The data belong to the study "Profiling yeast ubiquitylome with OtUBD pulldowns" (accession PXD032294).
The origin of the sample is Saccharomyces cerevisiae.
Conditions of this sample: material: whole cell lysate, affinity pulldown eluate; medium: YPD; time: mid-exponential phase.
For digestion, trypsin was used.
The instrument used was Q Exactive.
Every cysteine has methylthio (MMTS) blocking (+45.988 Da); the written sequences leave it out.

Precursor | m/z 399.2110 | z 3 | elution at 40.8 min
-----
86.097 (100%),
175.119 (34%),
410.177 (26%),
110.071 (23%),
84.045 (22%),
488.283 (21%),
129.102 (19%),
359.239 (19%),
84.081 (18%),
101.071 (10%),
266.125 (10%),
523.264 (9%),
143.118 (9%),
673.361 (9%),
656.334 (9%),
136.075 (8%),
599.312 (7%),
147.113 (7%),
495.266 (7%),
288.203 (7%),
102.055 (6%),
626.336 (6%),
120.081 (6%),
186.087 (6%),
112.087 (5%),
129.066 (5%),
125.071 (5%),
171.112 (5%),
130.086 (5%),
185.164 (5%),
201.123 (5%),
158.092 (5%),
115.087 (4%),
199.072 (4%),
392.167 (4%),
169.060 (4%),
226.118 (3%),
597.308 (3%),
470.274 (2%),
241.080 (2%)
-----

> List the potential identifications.
- HQSGIGQEALR - 0.99

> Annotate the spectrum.
175.119 y(1)
288.203 y(2)
359.239 y(3)
488.283 y(4)
673.361 y(6)
266.125 b(2)
410.177 b(4)
523.264 b(5)
158.092 y(1)-NH3
470.274 y(4)-H2O
599.312 y(5)-NH3
656.334 y(6)-NH3
392.167 b(4)-H2O
495.266 a(5)
143.118 internal GI-CO
171.112 internal GI
186.087 internal GQ
84.045 Imm-E-H2O
86.097 Imm-L/I
101.071 Imm-Q
102.055 Imm-E
110.071 Imm-H
112.087 Imm-R-NH3

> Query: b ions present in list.
b2, b4 and b5.

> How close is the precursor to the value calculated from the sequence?
The error is +0.5 ppm, given a calculated m/z of 399.2108.

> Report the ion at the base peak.
Assignment for m/z 86.097: Imm-L/I, i.e. the immonium ion of leucine or isoleucine.